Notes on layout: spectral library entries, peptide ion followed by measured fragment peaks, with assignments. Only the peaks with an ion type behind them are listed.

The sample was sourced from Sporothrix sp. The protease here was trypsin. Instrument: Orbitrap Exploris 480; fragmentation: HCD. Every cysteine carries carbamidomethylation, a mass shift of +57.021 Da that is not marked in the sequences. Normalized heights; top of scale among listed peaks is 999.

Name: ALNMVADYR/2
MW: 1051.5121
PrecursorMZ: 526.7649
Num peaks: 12
136.076 680 immonium Y
157.134 925 a2+
158.093 110 y1-NH3+
175.119 502 y1+
185.129 421 b2+
299.172 312 b3+
338.183 999 y2+
524.247 325 y4+
623.317 475 y5+
754.352 304 y6+
851.366 133 y7-NH3+
868.398 560 y7+
How sure: 99%

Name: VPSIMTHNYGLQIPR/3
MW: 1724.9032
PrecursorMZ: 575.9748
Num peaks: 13
136.076 999 immonium Y
169.134 991 a2+
175.119 800 y1+
197.129 949 b2+
255.146 244 y2-NH3+
272.172 498 y2+
549.301 216 y9++
599.816 187 y10++
683.422 417 y6+
721.883 203 y12++
765.402 417 y13++
846.486 301 y7+
960.529 448 y8+
How sure: 99%

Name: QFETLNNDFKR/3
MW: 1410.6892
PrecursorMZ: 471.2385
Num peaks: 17
120.081 999 immonium F
158.093 102 y1-NH3+
175.119 678 y1+
225.645 114 y3++
258.124 103 b2-H2O+
259.108 123 b2-NH3+
303.214 102 y2+
397.202 160 y6++
450.284 228 y3+
453.741 111 y7++
488.213 171 b4-H2O+
565.312 185 y4+
662.332 179 y5-NH3+
679.353 265 y5+
776.364 202 y6-NH3+
793.395 408 y6+
906.481 97 y7+
How sure: 99%